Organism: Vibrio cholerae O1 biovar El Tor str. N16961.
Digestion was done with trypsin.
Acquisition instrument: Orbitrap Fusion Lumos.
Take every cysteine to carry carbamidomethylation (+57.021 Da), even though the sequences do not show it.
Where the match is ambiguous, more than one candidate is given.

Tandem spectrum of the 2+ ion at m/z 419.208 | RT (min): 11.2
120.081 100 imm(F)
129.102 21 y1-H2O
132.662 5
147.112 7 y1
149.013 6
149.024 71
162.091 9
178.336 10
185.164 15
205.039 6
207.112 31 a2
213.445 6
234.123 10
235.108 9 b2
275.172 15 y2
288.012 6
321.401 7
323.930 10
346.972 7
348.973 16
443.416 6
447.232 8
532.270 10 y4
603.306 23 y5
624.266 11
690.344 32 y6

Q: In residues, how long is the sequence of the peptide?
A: The peptide has 7 residues.

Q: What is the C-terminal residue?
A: Residue: lysine (K).

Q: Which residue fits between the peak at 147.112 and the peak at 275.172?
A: The residue mass of glutamine (Q) is 128.059, which matches the gap of 128.060.

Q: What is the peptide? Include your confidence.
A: FSAQEQK [99%]

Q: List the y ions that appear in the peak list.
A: y1, y2, y4, y5 and y6.

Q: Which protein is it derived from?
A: CinA-like protein (VC_1252, Q9KSK4), residues 368 to 374.

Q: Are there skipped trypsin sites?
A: None present.

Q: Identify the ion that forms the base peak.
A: Ion: imm(F). m/z: 120.081. Corresponds to the immonium ion of phenylalanine.